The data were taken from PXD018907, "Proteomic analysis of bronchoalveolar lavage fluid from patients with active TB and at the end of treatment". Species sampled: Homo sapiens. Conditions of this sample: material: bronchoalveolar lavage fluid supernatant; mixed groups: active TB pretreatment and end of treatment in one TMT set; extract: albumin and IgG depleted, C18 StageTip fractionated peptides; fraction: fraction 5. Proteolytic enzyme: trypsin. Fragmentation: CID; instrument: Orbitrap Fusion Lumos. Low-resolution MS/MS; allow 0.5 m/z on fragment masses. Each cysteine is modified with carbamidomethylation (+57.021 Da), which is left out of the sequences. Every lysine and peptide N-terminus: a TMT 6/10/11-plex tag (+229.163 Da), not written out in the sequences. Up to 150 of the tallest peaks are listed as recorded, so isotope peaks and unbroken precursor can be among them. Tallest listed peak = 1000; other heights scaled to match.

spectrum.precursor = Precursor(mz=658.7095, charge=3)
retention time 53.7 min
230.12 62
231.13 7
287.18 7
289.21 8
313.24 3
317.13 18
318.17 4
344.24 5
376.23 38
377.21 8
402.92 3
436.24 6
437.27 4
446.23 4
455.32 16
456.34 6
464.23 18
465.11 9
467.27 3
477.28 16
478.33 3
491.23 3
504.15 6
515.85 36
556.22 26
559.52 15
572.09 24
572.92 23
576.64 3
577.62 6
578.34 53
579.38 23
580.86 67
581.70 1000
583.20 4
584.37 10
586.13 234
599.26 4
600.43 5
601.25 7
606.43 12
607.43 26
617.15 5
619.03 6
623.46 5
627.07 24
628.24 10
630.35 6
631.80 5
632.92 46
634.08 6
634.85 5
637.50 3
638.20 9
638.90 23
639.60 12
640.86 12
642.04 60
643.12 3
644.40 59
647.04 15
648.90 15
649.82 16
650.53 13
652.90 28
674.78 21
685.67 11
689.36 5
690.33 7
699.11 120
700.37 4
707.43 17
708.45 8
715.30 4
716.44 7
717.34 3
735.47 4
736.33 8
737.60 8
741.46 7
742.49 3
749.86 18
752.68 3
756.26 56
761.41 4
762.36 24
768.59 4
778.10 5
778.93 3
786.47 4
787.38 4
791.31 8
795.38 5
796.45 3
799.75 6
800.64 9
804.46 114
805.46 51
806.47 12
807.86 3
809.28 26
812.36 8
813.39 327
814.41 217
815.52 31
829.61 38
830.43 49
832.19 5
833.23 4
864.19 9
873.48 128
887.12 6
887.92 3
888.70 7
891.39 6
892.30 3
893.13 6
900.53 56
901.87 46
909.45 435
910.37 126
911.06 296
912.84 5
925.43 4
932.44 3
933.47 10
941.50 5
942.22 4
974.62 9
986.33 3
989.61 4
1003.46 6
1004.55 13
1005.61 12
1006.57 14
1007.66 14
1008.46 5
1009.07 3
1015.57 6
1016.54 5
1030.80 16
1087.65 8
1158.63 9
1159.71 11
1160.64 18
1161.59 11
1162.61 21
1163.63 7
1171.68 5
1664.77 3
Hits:
1. SFYADKPETTK | confident, 99%
PTMs: only the fixed ones; Formula: C82[13C]12H147N16[15N]3O26; Monoisotopic mass: 1973.1078 Da; Error: -0.6 ppm; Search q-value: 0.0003; Species: Homo sapiens
Ions assigned: 376.23 -> y(1) | 377.21 -> y(1) isotope | 578.34 -> y(3) | 579.38 -> y(3) isotope | 581.70 -> y(6) 2+ | 586.13 -> b(6) 2+ | 638.90 -> y(7) 2+ | 652.90 -> precursor-H2O 3+ | 674.78 -> y(8) 2+ | 699.11 -> b(8) 2+ | 756.26 -> y(9) 2+ | 804.46 -> y(5) | 805.46 -> y(5) isotope | 813.39 -> b(5) | 814.41 -> b(5) isotope | 829.61 -> y(10) 2+